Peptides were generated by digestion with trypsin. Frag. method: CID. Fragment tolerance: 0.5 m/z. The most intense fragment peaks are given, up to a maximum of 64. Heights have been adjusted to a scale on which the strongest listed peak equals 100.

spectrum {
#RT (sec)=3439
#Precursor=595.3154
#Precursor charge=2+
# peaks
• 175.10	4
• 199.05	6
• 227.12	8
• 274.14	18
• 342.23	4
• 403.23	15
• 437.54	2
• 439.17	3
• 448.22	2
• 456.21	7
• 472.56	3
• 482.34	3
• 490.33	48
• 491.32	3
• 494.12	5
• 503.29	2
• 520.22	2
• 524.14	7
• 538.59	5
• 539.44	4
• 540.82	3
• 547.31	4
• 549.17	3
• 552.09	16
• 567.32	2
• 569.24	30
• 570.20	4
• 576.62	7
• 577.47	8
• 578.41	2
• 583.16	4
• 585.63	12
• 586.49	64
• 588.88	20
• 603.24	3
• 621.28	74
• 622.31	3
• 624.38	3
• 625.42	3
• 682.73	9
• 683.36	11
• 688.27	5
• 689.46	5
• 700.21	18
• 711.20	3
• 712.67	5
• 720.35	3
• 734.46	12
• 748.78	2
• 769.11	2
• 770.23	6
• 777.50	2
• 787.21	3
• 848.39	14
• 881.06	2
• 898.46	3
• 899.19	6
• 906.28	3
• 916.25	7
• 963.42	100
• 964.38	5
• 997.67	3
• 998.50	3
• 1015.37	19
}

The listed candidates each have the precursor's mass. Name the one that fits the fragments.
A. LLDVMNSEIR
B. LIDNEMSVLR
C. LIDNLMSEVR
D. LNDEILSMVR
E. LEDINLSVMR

C. Count of matched b and y ions: 8 for A, 11 for B, 18 for C, 7 for D and 4 for E.

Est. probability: 99%
Peak identities: 175.10 is y1; 199.05 is a2; 227.12 is b2; 274.14 is y2; 342.23 is b3; 403.23 is y3; 439.17 is b4-NH3; 456.21 is b4; 490.33 is y4; 491.32 is y4 13C; 569.24 is b5; 570.20 is b5 13C; 586.49 is precursor-H2O^2; 603.24 is y5-H2O; 621.28 is y5; 622.31 is y5 13C; 683.36 is b6-NH3; 700.21 is b6; 734.46 is y6; 848.39 is y7; 898.46 is b8-H2O; 963.42 is y8; 964.38 is y8 13C; 998.50 is b9-NH3; 1015.37 is b9